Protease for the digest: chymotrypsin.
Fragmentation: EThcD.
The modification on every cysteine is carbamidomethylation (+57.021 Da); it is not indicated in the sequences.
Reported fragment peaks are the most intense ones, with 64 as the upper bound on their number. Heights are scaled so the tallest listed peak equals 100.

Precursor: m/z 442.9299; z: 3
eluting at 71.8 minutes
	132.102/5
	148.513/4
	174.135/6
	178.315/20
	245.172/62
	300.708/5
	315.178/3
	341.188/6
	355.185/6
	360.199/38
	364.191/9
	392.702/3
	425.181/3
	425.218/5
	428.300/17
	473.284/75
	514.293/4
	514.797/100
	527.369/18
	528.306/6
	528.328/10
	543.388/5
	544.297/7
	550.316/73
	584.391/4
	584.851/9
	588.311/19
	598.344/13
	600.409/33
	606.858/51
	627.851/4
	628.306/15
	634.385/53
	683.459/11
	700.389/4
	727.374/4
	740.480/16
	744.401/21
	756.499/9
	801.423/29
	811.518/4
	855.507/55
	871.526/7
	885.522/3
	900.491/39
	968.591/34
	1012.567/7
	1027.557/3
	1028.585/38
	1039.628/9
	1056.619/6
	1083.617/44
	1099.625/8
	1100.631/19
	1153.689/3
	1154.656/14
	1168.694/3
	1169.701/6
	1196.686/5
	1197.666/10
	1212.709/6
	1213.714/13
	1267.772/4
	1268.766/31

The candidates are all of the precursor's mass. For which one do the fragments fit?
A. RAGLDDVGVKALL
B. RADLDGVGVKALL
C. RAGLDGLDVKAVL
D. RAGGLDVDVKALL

B, peptide RADLDGVGVKALL.

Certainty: 99%
Matched peaks: 132.102 (y1), 543.388 (y5), 600.409 (y6), 300.708 (y6^2), 756.499 (y8), 871.526 (y9), 428.300 (z4), 527.369 (z5), 584.391 (z6), 683.459 (z7), 740.480 (z8), 855.507 (z9), 968.591 (z10), 1083.617 (z11), 1154.656 (z12), 628.306 (b6), 727.374 (b7), 364.191 (b7^2), 392.702 (b8^2), 598.344 (b12^2), 174.135 (c1), 245.172 (c2), 360.199 (c3), 473.284 (c4), 588.311 (c5), 744.401 (c7), 801.423 (c8), 900.491 (c9), 1028.585 (c10), 514.797 (c10^2), 1212.709 (c12), 606.858 (c12^2), 355.185 (b7-H2O^2), 315.178 (a3)